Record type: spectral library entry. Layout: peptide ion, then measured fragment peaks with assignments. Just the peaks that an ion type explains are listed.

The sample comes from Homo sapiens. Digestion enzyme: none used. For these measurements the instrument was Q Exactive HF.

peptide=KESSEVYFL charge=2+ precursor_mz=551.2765
120.081 47 imm. F
132.102 17 y1
136.076 28 imm. Y
279.171 28 y2
283.145 5 YF-CO internal
311.140 4 YF internal
561.253 6 b5
632.327 4 a6
660.322 46 b6
795.391 11 a7
805.376 10 b7-H2O
823.386 100 b7
942.460 6 a8
952.443 4 b8-H2O
970.454 33 b8
Chance of being right: 0.99

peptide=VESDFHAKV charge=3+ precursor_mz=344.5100
102.055 32 imm. E
110.072 77 imm. H
120.081 100 imm. F
201.124 60 a2
246.182 36 y2
317.219 35 y3
356.173 36 FHA internal
400.163 48 DFH internal
454.278 46 y4
471.199 28 DFHA internal
484.268 23 FHAK internal
487.195 27 SDFH internal
601.347 49 y5
716.375 33 y6
803.407 47 y7
914.438 26 b8
Chance of being right: 0.99

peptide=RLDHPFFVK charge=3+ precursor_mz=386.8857
110.072 25 imm. H
120.081 19 imm. F
129.103 29 y1-H2O
130.087 23 y1-NH3
147.113 20 y1
246.182 11 y2
385.221 90 b3
392.199 23 PFF internal
393.251 14 y3
494.284 25 a4
522.280 100 b4
540.320 31 y4
619.333 8 b5
637.373 47 y5
738.407 91 a6
766.402 53 b6
885.477 22 a7
913.471 19 b7
1158.645 17 precursor
Chance of being right: 0.99

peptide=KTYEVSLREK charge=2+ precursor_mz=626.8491
129.102 10 y1-H2O
230.151 1 b2
632.374 4 y5
731.444 4 y6
860.487 4 y7
1023.551 16 y8
1106.587 4 b9
1124.598 24 y9
1252.694 100 precursor
Chance of being right: 0.99